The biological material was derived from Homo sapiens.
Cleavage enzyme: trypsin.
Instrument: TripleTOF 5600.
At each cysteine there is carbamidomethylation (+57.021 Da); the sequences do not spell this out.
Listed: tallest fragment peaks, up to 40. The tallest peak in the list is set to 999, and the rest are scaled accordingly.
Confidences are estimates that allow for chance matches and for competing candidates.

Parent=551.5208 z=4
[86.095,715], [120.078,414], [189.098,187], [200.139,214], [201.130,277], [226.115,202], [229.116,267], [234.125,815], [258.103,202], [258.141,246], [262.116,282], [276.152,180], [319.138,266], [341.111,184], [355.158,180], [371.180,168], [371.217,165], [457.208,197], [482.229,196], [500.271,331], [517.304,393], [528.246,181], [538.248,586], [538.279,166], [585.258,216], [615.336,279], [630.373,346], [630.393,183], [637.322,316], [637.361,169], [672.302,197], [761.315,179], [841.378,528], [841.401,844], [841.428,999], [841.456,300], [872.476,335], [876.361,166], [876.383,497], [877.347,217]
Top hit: APQETYADIGGLDNQIQEIK - 60%
Assigned peaks:
  86.10 imm. L/I
  371.22 y6-NH3++
  500.27 y4-NH3+
  517.30 y4+
  630.37 y5+
  672.30 b6-H2O+
  872.48 y7+
  876.38 b8+